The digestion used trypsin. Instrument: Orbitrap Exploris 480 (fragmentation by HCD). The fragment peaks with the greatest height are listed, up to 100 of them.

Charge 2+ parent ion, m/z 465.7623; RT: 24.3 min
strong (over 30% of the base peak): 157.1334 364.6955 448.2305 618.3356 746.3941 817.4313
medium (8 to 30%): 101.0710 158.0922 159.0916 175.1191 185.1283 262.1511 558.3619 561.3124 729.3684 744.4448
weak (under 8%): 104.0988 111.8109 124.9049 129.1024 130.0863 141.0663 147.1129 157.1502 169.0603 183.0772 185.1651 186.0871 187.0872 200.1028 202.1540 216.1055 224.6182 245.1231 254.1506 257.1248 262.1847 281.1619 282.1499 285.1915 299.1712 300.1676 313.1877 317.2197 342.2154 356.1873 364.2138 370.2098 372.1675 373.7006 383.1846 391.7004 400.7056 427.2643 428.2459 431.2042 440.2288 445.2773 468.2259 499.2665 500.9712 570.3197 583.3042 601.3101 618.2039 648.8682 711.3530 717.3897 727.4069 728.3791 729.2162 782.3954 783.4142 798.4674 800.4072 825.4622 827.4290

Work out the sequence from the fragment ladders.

Given a precursor m/z of 465.7623 and a charge of 2+, the neutral mass equals 929.510 Da.

Reading from the C-terminal end, the y series starts at water plus a proton (19.018):
y1 175.1191: +156.1013 = R
y2 262.1511: +87.0320 = S
y3 448.2305: +186.0794 = W
y4 561.3124: +113.0819 = L/I
y5 618.3356: +57.0232 = G
y6 746.3941: +128.0585 = Q
y7 817.4313: +71.0372 = A
MH+ exceeds the last y ion by 113.09, corresponding to L/I

b series | from N-terminus | start H+ (1.007):
b2 185.1283: +184.1210 = tentatively A + L/I, order unknown
b3 313.1877: +128.0594 = Q
b4 370.2098: +57.0221 = G

The sequence assigned to this spectrum is LAQGLWSR, and its computed mass is 929.508 Da. The ladders do not distinguish L from I.

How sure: very high
Ions assigned:
101.07: Q immonium
157.13: a2+
158.09: y1-NH3+
159.09: W immonium
175.12: y1+
185.13: b2+
186.09: int QG
200.10: int AQ
245.12: y2-NH3+
257.12: int AQG
262.15: y2+
281.16: y4++
285.19: a3+
299.17: int QGL
313.19: b3+
342.22: a4+
364.70: y6-H2O++
370.21: b4+
373.70: y6++
400.71: y7-NH3++
431.20: y3-NH3+
448.23: y3+
561.31: y4+
601.31: y5-NH3+
618.34: y5+
728.38: y6-H2O+
729.37: y6-NH3+
746.39: y6+
800.41: y7-NH3+
817.43: y7+